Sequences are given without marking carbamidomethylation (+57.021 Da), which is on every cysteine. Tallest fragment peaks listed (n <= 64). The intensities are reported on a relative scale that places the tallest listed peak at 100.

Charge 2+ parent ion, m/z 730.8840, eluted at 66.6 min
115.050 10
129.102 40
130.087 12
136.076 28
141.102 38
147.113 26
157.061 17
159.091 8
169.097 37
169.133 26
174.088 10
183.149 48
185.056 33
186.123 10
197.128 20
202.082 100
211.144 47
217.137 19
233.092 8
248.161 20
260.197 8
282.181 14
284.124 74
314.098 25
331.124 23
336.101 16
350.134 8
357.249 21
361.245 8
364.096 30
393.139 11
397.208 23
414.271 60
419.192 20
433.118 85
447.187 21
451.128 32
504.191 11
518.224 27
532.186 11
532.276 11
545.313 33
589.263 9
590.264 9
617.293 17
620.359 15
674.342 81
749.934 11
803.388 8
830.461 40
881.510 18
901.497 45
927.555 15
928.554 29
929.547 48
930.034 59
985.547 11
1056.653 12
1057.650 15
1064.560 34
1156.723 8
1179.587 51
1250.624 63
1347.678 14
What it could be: {"LPADYAVWMGPLK": 0.99}
Elemental formula: C70H105N15O17S; Monoisotopic mass: 1459.7534 Da; Mass error: +0.1 ppm; Matched intensity: 48%; Source protein: Xaa-Pro dipeptidase (PSYICH_LOCUS4536, A0A9P0CH63); Location: 100-112
Assignments: 147.113 = y1, 260.197 = y2, 357.249 = y3, 414.271 = y4, 545.313 = y5, 830.461 = y7, 901.497 = y8, 1064.560 = y9, 1179.587 = y10, 1250.624 = y11, 1347.678 = y12, 674.342 = y12^2, 211.144 = b2, 282.181 = b3, 397.208 = b4, 129.102 = y1-18, 130.087 = y1-17, 183.149 = a2, 284.124 = int PAD, 350.134 = int ADY, 447.187 = int PADY, 518.224 = int PADYA, 617.293 = int PADYAV, 136.076 = Y immonium, 159.091 = W immonium

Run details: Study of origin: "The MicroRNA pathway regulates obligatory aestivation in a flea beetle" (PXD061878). The origin of the sample is Psylliodes chrysocephalus. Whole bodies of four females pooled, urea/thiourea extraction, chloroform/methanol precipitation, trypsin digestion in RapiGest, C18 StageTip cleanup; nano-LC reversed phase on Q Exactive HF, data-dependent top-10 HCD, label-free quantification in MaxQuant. Digestion protease: trypsin. The technique used to fragment the peptides was HCD.